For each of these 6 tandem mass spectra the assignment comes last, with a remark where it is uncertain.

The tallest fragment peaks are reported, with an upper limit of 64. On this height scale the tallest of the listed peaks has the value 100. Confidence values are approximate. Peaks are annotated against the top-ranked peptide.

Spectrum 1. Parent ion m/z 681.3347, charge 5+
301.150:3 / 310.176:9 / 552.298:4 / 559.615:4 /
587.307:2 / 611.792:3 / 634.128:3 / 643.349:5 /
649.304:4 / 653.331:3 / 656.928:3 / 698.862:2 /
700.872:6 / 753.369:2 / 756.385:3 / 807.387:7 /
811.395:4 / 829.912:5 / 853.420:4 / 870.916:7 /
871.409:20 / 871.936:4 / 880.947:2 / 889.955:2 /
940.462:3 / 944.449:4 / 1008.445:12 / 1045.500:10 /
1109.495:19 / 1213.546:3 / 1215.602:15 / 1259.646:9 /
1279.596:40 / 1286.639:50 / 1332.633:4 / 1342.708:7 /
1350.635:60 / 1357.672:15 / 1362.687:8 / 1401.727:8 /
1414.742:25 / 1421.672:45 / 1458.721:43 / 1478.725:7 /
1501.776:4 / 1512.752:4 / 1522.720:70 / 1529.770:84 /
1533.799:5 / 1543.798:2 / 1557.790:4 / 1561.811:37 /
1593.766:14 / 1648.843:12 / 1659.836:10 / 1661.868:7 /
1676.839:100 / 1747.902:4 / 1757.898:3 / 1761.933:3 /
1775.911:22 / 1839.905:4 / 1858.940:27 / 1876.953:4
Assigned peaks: none
Match: not identified

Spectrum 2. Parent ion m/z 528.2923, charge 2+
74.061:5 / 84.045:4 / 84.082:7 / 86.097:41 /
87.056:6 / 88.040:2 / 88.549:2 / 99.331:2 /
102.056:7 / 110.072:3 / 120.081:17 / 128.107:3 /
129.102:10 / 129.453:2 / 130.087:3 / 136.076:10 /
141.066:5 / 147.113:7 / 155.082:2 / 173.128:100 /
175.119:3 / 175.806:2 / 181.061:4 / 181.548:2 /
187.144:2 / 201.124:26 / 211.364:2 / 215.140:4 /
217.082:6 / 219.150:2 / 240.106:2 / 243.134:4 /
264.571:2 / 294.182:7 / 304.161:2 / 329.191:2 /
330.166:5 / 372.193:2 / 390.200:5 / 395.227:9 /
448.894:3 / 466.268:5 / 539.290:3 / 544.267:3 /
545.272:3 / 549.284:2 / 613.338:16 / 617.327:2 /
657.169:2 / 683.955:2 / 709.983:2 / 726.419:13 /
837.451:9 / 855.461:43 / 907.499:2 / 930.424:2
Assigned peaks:
m/z 74.061: immonium T
m/z 84.045: immonium E-H2O
m/z 84.082: immonium K-NH3
m/z 86.097: immonium L/I
m/z 102.056: immonium E
m/z 120.081: immonium F
m/z 129.102: y1-H2O
m/z 130.087: y1-NH3
m/z 147.113: y1
m/z 173.128: a2
m/z 201.124: b2
m/z 215.140: int(IE-CO)
m/z 243.134: int(IE)
m/z 294.182: y2
m/z 330.166: b3
m/z 372.193: int(ELF-H2O)
m/z 390.200: int(ELF)
m/z 395.227: y3
m/z 466.268: y4
m/z 613.338: y5
m/z 726.419: y6
m/z 837.451: y7-H2O
m/z 855.461: y7
Match: SIELFATFK - very strong, 99%
Cleavages seen: 7 of 8
Source protein: Tetratricopeptide repeat protein (SAMN05444388_102488, A0A1M5JEH5)
Protein's organism: Flavobacterium johnsoniae

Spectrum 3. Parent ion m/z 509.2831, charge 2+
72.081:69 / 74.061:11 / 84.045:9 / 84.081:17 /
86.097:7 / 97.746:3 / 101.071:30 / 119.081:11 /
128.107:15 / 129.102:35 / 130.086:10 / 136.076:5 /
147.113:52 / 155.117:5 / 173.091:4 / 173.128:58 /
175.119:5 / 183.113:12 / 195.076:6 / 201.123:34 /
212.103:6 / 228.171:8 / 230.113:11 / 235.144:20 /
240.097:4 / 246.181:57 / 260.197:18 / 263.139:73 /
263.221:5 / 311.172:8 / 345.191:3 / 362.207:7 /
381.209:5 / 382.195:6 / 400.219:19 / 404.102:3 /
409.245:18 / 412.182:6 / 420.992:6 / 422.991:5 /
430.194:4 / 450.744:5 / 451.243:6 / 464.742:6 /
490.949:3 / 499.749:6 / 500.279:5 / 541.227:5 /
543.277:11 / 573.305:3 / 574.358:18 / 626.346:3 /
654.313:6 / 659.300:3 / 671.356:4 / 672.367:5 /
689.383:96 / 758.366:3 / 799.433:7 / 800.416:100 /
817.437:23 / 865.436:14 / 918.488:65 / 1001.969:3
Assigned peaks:
m/z 72.081: immonium V
m/z 74.061: immonium T
m/z 84.045: immonium E-H2O
m/z 84.081: immonium K-NH3
m/z 86.097: immonium L/I
m/z 101.071: immonium Q
m/z 129.102: y1-H2O
m/z 130.086: y1-NH3
m/z 147.113: y1
m/z 173.128: a2
m/z 183.113: b2-H2O
m/z 201.123: b2
m/z 212.103: int(TQ-H2O)
m/z 230.113: int(TQ)
m/z 260.197: y2
m/z 311.172: b3-H2O
m/z 345.191: y6^2
m/z 400.219: y7-H2O^2
m/z 430.194: int(N(+0.98)GKE)
m/z 450.744: y8-H2O^2
m/z 451.243: y8-H2O^2 M+1
m/z 500.279: parent-H2O^2
m/z 574.358: y5
m/z 689.383: y6
m/z 758.366: b7
m/z 799.433: y7-H2O
m/z 800.416: y7-NH3
m/z 817.437: y7
m/z 918.488: y8
Match: VTQN(+0.98)GKELK - very strong, 99%
Cleavages seen: 6 of 8

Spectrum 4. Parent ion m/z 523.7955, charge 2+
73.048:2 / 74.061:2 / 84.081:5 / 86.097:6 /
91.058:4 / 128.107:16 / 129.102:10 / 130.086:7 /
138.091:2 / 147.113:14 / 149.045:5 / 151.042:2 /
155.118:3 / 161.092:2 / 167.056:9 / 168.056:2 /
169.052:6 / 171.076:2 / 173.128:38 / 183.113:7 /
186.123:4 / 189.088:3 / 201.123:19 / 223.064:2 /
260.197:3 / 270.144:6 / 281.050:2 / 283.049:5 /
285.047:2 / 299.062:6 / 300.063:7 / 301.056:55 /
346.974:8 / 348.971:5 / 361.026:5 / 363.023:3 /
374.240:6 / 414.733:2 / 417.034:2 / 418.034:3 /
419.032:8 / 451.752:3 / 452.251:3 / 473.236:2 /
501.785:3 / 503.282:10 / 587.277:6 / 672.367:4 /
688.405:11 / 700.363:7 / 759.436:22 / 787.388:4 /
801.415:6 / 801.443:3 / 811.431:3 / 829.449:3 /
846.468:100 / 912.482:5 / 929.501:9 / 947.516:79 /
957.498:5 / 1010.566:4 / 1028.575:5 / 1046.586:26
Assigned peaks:
m/z 74.061: immonium T
m/z 84.081: immonium K-NH3
m/z 86.097: immonium L/I
m/z 129.102: y1-H2O
m/z 130.086: y1-NH3
m/z 147.113: y1
m/z 161.092: int(TS-CO)
m/z 171.076: int(TS-H2O)
m/z 173.128: a2
m/z 183.113: b2-H2O
m/z 189.088: int(TS)
m/z 201.123: b2
m/z 260.197: y2
m/z 270.144: b3-H2O
m/z 374.240: y3
m/z 414.733: y7-H2O^2
m/z 473.236: int(SAK(+57.02)E)
m/z 503.282: y4
m/z 688.405: y5
m/z 759.436: y6
m/z 787.388: b7
m/z 829.449: y7-NH3
m/z 846.468: y7
m/z 929.501: y8-H2O
m/z 947.516: y8
m/z 1046.586: parent
Match: VTSAK(+57.02)ENIK - moderate, 70%; alternatively other - very weak, 30%

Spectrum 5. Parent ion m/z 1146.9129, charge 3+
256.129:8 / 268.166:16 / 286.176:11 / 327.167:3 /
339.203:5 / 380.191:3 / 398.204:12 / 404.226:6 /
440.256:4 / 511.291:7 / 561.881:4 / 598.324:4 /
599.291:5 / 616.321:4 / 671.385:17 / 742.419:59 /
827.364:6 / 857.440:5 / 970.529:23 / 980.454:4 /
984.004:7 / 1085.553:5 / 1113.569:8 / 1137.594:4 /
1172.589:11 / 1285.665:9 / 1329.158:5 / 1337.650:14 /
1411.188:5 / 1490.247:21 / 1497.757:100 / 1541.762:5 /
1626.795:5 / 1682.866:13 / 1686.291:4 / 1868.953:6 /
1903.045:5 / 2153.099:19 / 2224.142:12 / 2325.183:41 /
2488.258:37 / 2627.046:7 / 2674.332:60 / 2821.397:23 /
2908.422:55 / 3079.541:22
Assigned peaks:
m/z 268.166: b3-H2O
m/z 286.176: b3
m/z 339.203: b4-H2O
m/z 398.204: int(GKPD)
m/z 404.226: y3
m/z 440.256: b5-H2O
m/z 511.291: b6-H2O
m/z 598.324: b7-H2O
m/z 616.321: b7
m/z 671.385: y6
m/z 742.419: y7
m/z 857.440: y8
m/z 970.529: y9
m/z 984.004: y19^2
m/z 1085.553: y10
m/z 1172.589: y11
m/z 1285.665: y12
m/z 1329.158: y24-NH3^2
m/z 1337.650: y24^2
m/z 1411.188: y25^2
m/z 1490.247: y27^2
m/z 1497.757: y14
m/z 1626.795: y30^2
m/z 1682.866: y16
m/z 2153.099: y20
m/z 2224.142: y21
m/z 2325.183: y22
m/z 2488.258: y23
m/z 2674.332: y24
m/z 2821.397: y25
m/z 2908.422: y26
Match: AITATASFWYTAWVNAGKPDLSDLDAPAVTQR picked at isotope +2 - very strong, 99%
Cleavages seen: 21 of 31
Source protein: S1/P1 Nuclease (Fjoh_2882, A5FFX0)
Protein's organism: Flavobacterium johnsoniae

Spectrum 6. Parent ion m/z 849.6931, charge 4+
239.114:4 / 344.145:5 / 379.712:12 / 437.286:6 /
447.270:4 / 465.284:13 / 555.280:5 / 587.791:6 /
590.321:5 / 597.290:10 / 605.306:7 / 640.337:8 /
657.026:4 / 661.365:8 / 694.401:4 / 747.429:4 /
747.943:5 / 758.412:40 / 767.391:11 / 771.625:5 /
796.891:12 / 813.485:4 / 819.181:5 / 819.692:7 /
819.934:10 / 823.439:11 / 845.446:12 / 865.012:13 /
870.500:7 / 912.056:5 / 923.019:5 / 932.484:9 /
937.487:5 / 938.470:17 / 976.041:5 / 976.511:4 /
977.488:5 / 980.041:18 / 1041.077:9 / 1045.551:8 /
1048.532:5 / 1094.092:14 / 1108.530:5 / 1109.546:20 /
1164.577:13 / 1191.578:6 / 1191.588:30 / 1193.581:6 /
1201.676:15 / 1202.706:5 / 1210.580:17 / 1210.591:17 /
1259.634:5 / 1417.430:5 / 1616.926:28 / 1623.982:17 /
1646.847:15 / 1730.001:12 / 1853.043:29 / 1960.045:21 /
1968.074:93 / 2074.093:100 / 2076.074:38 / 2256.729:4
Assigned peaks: none
Match: no confident match

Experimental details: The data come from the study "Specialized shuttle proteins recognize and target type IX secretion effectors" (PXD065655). Sample origin: Flavobacterium johnsoniae. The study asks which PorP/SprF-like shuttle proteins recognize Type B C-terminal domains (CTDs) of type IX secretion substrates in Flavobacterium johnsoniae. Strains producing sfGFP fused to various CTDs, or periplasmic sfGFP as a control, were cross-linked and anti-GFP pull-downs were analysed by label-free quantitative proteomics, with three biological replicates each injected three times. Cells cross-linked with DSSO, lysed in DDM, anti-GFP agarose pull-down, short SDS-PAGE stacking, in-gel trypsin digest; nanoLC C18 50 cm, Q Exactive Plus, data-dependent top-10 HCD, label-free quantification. Proteolytic enzyme: trypsin. Instrument for these spectra: Q Exactive Plus. The software merged each recognised isotope cluster into one peak at charge 1.